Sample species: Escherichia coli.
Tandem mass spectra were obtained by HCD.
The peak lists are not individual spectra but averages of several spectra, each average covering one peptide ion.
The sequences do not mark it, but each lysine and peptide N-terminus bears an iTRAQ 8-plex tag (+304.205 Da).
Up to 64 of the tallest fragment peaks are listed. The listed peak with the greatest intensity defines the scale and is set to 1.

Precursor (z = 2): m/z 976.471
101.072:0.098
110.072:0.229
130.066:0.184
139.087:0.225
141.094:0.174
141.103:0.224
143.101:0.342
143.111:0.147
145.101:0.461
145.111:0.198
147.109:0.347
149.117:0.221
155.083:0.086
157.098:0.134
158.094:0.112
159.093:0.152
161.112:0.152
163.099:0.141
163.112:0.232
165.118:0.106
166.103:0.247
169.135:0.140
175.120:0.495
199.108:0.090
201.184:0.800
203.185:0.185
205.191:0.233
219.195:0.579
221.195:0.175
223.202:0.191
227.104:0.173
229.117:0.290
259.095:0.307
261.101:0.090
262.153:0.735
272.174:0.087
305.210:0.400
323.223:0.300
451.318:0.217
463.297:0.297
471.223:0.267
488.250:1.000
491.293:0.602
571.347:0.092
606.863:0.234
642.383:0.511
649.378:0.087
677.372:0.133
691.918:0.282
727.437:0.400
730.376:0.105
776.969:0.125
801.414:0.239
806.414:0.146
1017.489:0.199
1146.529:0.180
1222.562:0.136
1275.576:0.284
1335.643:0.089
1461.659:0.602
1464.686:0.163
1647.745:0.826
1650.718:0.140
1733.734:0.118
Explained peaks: 175.120 is y1 +R, 262.153 is y2 +S, 488.250 is y4 +PE, 730.376 is y6 +LE, 801.414 is y7 +A, 1017.489 is y9 +SE, 1146.529 is y10 +E, 1275.576 is y11 +E, 1461.659 is y12 +W, 491.293 is b1 +W, 677.372 is b2 +W, 806.414 is b3 +E, 1222.562 is b7, 1335.643 is b8 +L, 1464.686 is b9 +E, 158.094 is y1-NH3, 471.223 is y4-NH3, 463.297 is a1, 649.378 is a2, 159.093 is W immonium, 305.210 is cleaved tag
ID: WWEESEALEPESR 99%
Modifications: only the fixed ones
Elemental formula: C80[13C]7H126N21[15N]O29
Cleavages seen: 10 of 12
From protein: 5-oxoprolinase subunit B (pxpB, P0AAV4)
Species: Escherichia coli
Order not shown by the fragments: S5-E6, P10-E11